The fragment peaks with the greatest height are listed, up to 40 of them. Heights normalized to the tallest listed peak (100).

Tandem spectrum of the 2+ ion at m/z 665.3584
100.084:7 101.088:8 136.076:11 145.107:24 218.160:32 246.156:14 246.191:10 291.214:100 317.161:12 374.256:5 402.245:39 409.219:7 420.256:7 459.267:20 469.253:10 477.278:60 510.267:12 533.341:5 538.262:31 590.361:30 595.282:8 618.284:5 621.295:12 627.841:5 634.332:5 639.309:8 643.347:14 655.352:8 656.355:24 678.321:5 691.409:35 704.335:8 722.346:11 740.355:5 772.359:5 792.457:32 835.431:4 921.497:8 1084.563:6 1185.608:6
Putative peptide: [iTRAQ4plex]-TYETTLE[Carbamidomethyl]K[iTRAQ4plex] (fair)
Matched peaks:
m/z 291.214: y1
m/z 477.278: y2
m/z 691.409: y4
m/z 218.160: a1
m/z 792.457: y5
m/z 538.262: b3
m/z 590.361: y3
m/z 656.355: parent-H2O++
m/z 145.107: intact tag
m/z 459.267: y2-H2O
m/z 246.156: b1
m/z 510.267: a3
m/z 621.295: b4-H2O
m/z 136.076: imm Y
m/z 722.346: b5-H2O
m/z 921.497: y6
m/z 639.309: b4
m/z 409.219: b2
m/z 1084.563: y7
m/z 740.355: b5
m/z 835.431: b6-H2O

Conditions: The sample is from Homo sapiens. Sample conditions: material: brain vessel tissue; groups in itraq mix: control and three intracranial aneurysm subgroups (pooled). Cleavage enzyme: trypsin. Spectra were acquired by HCD fragmentation; the instrument was LTQ Orbitrap.